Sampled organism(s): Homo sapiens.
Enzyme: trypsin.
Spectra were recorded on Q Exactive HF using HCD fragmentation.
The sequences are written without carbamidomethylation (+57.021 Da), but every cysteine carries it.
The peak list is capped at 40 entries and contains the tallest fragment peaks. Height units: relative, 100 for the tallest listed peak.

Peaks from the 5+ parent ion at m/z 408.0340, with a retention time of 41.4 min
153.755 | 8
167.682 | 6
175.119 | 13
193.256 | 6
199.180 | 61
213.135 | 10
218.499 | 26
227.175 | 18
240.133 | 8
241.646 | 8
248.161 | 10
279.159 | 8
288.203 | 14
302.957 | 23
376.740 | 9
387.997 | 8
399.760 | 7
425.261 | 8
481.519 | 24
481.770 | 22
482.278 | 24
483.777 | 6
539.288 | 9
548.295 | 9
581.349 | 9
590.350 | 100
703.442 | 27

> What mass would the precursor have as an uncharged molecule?
2035.134 Da, from (m/z − 1.00728) × 5.

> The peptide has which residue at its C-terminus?
The residue is arginine (R).

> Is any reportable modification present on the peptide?
None to report.

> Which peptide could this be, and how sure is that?
1) ILRKADMLEKEQVGHIR	0.99

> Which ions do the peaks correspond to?
m/z 175.119: y1
m/z 199.180: a2
m/z 213.135: y3^2+
m/z 227.175: b2
m/z 241.646: y4^2+
m/z 288.203: y2
m/z 425.261: y3
m/z 482.278: y4
m/z 483.777: y8^2+
m/z 539.288: y9-18^2+
m/z 548.295: y9^2+
m/z 581.349: y5

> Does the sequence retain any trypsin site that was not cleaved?
After R3, K4 and K10; 3 in total.

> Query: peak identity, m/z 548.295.
The ion observed at m/z 548.295 is y9^2+. It represents the last 9 residues (EKEQVGHIR), charge 2+.